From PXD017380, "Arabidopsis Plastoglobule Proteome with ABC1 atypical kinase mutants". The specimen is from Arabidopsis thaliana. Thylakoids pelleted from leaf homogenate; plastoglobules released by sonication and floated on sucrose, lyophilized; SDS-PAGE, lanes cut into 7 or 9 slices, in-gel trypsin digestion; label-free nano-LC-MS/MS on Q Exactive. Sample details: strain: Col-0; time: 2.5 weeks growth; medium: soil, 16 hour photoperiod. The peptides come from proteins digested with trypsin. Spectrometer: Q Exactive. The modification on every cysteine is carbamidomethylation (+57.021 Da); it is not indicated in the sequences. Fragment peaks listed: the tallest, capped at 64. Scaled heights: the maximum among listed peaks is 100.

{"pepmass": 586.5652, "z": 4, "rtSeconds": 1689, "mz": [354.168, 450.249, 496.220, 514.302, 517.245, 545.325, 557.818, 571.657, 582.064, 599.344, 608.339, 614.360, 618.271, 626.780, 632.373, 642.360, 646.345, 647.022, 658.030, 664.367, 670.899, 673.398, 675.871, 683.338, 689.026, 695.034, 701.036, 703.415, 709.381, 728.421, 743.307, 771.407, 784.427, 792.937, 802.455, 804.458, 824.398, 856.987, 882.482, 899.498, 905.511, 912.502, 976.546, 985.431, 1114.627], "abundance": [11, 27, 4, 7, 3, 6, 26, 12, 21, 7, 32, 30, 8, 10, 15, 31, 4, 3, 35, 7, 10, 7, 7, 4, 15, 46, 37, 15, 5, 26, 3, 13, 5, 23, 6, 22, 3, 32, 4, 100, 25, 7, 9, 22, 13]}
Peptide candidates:
* EIEMQKEDLLSKPEQIREK - 0.99
Mass error: +7.0 ppm | Matched intensity: 63% | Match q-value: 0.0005 | Neutral mass: 2342.232 Da
Fragment ions: 354.168: b3-H2O | 450.249: y7++ | 514.302: y8++ | 517.245: int(EMQK) | 557.818: y9++ | 571.657: y14+++ | 582.064: prec-H2O++++ | 614.360: y10++ | 658.030: y16+++ | 670.899: y11++ | 673.398: y5 | 701.036: y17+++ | 728.421: y12++ | 771.407: b13++ | 784.427: y6-H2O | 792.937: y13++ | 802.455: y6 | 856.987: y14++ | 882.482: y7-NH3 | 899.498: y7 | 912.502: y15-NH3++ | 985.431: b8-H2O | 1114.627: y9